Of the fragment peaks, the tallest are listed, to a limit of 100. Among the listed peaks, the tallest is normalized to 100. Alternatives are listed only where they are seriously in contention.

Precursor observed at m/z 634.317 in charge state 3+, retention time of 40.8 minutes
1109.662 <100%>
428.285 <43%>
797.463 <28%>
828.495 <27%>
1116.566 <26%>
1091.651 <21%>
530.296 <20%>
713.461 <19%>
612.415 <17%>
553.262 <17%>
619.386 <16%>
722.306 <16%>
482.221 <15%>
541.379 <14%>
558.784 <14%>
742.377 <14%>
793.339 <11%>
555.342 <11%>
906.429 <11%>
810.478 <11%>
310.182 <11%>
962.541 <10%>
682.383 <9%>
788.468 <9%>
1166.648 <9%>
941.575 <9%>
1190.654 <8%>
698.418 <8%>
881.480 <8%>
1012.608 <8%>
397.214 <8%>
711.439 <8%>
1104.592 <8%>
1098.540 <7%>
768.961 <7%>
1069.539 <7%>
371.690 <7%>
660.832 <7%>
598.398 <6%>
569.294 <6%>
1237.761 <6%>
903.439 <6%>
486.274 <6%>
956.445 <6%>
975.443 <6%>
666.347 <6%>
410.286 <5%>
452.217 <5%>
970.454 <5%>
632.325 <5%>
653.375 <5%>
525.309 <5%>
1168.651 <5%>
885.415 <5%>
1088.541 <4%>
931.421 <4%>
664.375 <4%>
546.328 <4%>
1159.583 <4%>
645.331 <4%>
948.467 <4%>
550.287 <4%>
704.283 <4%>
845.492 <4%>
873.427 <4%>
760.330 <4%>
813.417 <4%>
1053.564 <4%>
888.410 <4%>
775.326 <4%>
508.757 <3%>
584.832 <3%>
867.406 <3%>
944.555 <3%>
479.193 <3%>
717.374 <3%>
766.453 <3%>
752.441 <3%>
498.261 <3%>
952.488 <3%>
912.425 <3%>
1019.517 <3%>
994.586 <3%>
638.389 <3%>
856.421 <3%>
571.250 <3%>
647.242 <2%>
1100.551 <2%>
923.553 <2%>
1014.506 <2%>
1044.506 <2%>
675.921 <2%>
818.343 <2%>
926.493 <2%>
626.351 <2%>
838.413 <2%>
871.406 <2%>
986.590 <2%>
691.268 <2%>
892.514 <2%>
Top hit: YSEITFPILAPDPATNK and an aluminium ion in place of three protons (+23.958 Da), position not fixed by the fragments
Conf.: less likely, 25%
Peak identities: 371.690 y7++; 530.296 y5; 645.331 y6; 742.377 y7; 813.417 y8; 926.493 y9; 975.443 b8; 1088.541 b9; 1159.583 b10

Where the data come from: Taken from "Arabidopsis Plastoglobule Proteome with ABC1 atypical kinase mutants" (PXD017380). Species sampled: Arabidopsis thaliana. Experimental condition: strain: Col-0; time: 2.5 weeks growth; medium: soil, 16 hour photoperiod. Enzyme used for proteolysis: trypsin. Mass spectrometer used: Q Exactive.